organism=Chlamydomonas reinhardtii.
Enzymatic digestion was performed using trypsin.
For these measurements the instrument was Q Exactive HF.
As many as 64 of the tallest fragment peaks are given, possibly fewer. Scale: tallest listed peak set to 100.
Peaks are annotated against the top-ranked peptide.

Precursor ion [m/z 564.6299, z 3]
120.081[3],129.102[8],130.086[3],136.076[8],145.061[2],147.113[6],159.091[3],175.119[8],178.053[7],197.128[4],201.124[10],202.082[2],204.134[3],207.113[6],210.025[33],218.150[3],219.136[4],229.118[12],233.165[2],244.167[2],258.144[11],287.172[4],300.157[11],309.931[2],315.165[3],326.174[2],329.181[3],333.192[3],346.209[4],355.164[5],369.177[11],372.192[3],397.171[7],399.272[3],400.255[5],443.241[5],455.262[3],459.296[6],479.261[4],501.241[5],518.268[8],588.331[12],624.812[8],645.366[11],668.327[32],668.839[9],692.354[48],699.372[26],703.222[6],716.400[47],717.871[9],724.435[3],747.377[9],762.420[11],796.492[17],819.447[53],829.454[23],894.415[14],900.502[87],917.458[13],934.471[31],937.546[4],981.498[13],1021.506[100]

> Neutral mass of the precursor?
Taking the proton mass 1.00728 off the m/z and then multiplying by 3 gives 1690.868 Da.

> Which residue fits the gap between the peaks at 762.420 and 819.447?
Difference 57.027, in line with glycine (G) (residue mass 57.021).

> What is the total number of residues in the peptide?
17 residues in total.

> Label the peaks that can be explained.
m/z 147.113: y1
m/z 762.420: y6
m/z 819.447: y7
m/z 934.471: y8
m/z 1021.506: y9
m/z 624.812: y12^2
m/z 668.327: y13^2
m/z 717.871: y14^2
m/z 145.061: b2
m/z 258.144: b3
m/z 129.102: y1-18
m/z 130.086: y1-17
m/z 917.458: y8-17
m/z 202.082: SGG internal
m/z 315.165: SGGL internal
m/z 120.081: immonium F

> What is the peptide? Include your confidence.
SGLVSGGLSDGSQRPFK
Match probability: 0.99

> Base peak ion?
m/z 1021.506: y9, the last 9 residues (SDGSQRPFK), charge 1+.

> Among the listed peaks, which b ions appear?
b2 and b3.